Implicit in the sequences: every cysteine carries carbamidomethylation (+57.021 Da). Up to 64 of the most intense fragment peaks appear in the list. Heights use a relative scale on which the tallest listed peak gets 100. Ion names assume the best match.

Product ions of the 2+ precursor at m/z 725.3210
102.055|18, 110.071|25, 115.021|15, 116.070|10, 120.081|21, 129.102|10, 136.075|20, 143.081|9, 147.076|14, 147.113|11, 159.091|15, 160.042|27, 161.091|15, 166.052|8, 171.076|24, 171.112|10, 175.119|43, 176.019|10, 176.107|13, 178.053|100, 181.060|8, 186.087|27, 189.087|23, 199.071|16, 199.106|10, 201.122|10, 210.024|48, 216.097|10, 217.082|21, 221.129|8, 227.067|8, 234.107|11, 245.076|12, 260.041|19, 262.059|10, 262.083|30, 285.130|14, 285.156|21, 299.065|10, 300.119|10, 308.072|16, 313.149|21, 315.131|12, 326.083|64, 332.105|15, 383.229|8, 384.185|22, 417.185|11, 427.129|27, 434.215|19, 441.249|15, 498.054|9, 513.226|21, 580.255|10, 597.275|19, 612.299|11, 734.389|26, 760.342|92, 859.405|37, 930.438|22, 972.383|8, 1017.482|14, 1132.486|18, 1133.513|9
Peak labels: y(1) (175.119), y(3) (434.215), y(4) (597.275), y(5) (760.342), y(6) (859.405), y(7) (930.438), y(8) (1017.482), b(2) (189.087), y(3)-17 (417.185), y(4)-17 (580.255), b(2)-18 (171.076), b(3)-18 (300.119), a(2) (161.091), int SED (332.105), imm(E) (102.055), imm(Y) (136.075)
Top hit: TSEDSAVYYCVR
Certainty: 99%
Mods: only the fixed ones; Error: +2.2 ppm; Share of listed intensity explained: 31%; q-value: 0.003; Protein: Anti-H5N1 hemagglutinin monoclonal anitbody H5M9 heavy chain (U5LP42); Observed mass: 1448.627 Da; Residues the ladder does not order: T1-S2, E3-D4, C10-V11

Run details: In terms of species, the sample is from Mus musculus. Experimental condition: strain: C57BL/6J; material: testis; time: 8 weeks of age; extract: calmodulin immunoprecipitation eluate. Proteins were proteolysed with trypsin. The measurements were made on Q Exactive HF. The software merged each recognised isotope cluster into one peak at charge 1.